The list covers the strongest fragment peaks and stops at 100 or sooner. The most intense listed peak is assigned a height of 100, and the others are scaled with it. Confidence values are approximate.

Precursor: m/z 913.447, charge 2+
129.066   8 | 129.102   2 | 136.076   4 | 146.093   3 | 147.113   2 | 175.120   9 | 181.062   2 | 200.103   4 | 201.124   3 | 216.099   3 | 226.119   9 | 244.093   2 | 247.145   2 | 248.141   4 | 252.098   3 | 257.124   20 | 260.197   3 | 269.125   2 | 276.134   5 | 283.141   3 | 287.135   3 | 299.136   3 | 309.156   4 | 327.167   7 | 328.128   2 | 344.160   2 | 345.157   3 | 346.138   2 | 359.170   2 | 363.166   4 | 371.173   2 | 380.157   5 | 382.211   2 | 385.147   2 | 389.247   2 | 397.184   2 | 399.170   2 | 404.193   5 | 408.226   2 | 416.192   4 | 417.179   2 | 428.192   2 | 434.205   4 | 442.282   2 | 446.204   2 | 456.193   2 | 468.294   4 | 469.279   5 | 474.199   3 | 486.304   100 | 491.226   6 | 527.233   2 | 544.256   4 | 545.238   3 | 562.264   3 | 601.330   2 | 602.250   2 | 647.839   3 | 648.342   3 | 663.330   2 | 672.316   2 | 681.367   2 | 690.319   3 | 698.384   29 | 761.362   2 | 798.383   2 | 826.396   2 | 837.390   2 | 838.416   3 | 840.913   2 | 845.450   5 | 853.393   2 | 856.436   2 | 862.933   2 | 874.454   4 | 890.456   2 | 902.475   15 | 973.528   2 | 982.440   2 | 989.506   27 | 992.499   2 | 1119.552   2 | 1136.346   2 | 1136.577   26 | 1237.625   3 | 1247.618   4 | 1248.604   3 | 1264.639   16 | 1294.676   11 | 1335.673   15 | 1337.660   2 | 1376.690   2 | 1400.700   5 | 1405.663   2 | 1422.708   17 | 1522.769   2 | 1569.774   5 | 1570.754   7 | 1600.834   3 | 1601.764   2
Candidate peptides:
  GAQFSAQFSGFPDPTIR (99%)
Elemental formula: C83H120N22O25
Monoisotopic mass: 1824.8795 Da
Backbone bonds with an ion: 14 of 16
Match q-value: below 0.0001
Order not fixed by the main ion series: G1-A2, T15-I16
Annotation: b2 = 129.066, y1 = 175.120, internal-AQ = 200.103, internal-QF-CO = 248.141, b3 = 257.124, internal-SAQ-H2O = 269.125, internal-QF = 276.134, internal-SAQ = 287.135, internal-QFS-H2O = 345.157, internal-QFS = 363.166, y3 = 389.247, b4 = 404.193, internal-GFPD = 417.179, internal-AQFS = 434.205, y4-H2O = 468.294, y4-NH3 = 469.279, b5-NH3 = 474.199, y4 = 486.304, b5 = 491.226, b6-H2O = 544.256, b6-NH3 = 545.238, b6 = 562.264, y5 = 601.330, b7-H2O = 672.316, b7 = 690.319, y6 = 698.384, b8 = 837.390, y15-NH3++ = 840.913, y7 = 845.450, y8 = 902.475, y9 = 989.506, y10-NH3 = 1119.552, y10 = 1136.577, y11-NH3 = 1247.618, y11 = 1264.639, y12 = 1335.673, y13-NH3 = 1405.663, y13 = 1422.708, y14 = 1569.774

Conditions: Enzymatic digestion was performed using trypsin. Fragmentation was carried out by HCD.